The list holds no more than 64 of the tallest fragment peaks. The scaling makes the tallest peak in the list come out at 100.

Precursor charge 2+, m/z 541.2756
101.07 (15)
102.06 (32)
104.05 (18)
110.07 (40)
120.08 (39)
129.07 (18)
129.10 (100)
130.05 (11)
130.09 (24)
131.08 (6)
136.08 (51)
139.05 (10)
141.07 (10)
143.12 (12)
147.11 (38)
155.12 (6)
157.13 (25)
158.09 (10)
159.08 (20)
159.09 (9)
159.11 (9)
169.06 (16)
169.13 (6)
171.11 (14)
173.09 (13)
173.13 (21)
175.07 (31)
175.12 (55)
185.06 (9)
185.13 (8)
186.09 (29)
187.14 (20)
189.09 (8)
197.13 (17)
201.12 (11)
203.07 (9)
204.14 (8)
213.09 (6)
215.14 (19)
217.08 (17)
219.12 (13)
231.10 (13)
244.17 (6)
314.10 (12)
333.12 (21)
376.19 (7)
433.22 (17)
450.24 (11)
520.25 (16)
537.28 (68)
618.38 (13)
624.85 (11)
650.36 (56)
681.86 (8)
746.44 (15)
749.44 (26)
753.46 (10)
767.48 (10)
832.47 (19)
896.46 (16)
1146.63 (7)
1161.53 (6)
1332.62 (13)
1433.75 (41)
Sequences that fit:
1. GQM[+15.9949]VISGFAR: 99%
Modifications: oxidation on M3
Matched intensity: 35%
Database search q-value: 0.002
Source protein: T-complex protein 1 subunit eta (Tb09.211.2570, Q38DP9)
Residues: 429-438
Taxon: Trypanosoma brucei
Measured neutral mass: 1080.537 Da
Stretches of unproven order: G1-Q2, G7-A9
What each peak is:
ion	m/z
immonium Q	101.07
immonium M	104.05
immonium F	120.08
a2	158.09
b2-NH3	169.06
y1	175.12
b2	186.09
b3	333.12
y3-NH3	376.19
y4-NH3	433.22
y4	450.24
y5-NH3	520.25
y5	537.28
y6	650.36
y7	749.44
y8-CH4SO	832.47
y8	896.46

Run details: Sample organism: Trypanosoma brucei. Sample details: material: cells; time: bloodstream form. Protein cleavage by trypsin. Measured on Q Exactive. The software merged each recognised isotope cluster into one peak at charge 1.